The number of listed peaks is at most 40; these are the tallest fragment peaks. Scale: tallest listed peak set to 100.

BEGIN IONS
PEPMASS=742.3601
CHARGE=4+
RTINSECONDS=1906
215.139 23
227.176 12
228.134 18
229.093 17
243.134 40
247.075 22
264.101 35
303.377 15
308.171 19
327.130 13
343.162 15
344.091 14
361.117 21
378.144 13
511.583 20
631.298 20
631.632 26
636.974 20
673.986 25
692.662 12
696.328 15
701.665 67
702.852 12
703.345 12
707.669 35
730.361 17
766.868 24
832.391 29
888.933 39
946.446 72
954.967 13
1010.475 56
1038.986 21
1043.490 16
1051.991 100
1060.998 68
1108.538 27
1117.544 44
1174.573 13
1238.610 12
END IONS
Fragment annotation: y(2) (264.101) | y(3) (378.144) | b(3) (308.171) | b(13)++ (766.868) | b(13)+++ (511.583) | b(14)++ (832.391) | b(15)++ (888.933) | b(16)++ (946.446) | b(16)+++ (631.298) | b(17)++ (1010.475) | b(17)+++ (673.986) | b(18)++ (1060.998) | b(18)+++ (707.669) | b(19)++ (1117.544) | b(21)++ (1238.610) | y(2)-NH3 (247.075) | y(3)-NH3 (361.117) | b(18)-H2O++ (1051.991) | b(19)-H2O++ (1108.538) | internal TL (215.139) | internal LL (227.176) | internal NL (228.134) | internal NN (229.093) | internal LE (243.134) | b(16)+++ 13C (631.632)
Sequence: VAHAK(+57.02)EENLSMHQMLDQTLLELNNM (confidence 0.20); alternatively VAHAKEENLSMH(+57.02)QMLDQTLLELNNM (confidence 0.15); alternatively VAHAKEENLSM(+57.02)HQMLDQTLLELNNM (confidence 0.10); alternatively VAHAKE(+57.02)ENLSMHQMLDQTLLELNNM (confidence 0.05)
Neutral mass: 2965.411 Da

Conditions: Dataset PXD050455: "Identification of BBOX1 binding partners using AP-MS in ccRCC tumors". organism=Homo sapiens. Sample details: material: cell-derived xenograft tumor; extract: HA-agarose immunoprecipitate, tryptic digest. The peptides result from digestion with trypsin. Tandem mass spectra were obtained on Q Exactive HF by means of HCD fragmentation.